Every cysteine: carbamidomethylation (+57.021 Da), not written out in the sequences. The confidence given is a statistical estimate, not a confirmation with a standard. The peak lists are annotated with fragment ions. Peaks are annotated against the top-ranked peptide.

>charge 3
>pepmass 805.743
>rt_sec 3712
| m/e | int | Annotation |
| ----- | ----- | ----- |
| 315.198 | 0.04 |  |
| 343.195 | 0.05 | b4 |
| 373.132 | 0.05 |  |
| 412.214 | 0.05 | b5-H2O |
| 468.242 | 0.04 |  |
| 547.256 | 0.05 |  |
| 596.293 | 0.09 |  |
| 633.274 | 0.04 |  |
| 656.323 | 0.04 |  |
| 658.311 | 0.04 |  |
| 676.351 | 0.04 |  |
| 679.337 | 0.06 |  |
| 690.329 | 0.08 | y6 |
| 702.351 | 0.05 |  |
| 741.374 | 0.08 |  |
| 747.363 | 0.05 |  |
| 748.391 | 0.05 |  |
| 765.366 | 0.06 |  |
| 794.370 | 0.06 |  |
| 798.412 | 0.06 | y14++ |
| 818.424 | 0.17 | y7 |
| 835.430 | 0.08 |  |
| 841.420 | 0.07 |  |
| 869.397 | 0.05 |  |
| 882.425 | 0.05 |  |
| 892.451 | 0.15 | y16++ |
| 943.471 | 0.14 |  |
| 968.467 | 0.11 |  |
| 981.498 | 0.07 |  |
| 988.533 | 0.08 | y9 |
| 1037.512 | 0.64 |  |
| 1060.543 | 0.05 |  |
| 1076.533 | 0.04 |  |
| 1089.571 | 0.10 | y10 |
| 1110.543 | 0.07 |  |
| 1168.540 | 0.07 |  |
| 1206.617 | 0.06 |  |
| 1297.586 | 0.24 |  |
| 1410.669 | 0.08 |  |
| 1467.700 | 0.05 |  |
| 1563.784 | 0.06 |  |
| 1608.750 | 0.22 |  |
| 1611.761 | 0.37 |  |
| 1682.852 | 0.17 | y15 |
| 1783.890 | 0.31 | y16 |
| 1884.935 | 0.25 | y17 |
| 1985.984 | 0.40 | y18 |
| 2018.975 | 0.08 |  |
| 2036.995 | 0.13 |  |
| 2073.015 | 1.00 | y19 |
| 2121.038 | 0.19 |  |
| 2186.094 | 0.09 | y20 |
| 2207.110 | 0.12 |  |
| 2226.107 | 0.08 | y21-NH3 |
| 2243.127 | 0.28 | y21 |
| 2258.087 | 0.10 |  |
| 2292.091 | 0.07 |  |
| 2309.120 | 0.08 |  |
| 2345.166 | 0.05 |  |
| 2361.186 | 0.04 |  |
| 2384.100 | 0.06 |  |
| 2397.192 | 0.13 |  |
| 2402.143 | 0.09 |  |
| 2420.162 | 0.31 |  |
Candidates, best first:
1. ATGLSTTTSTLEYTAVKEDIDAK [0.99]
Monoisotopic mass: 2414.2064 Da
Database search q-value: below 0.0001
Measured neutral mass: 2414.207 Da

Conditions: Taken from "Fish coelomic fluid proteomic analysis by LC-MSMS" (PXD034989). The peptides result from digestion with trypsin. The peptides were measured on timsTOF Pro.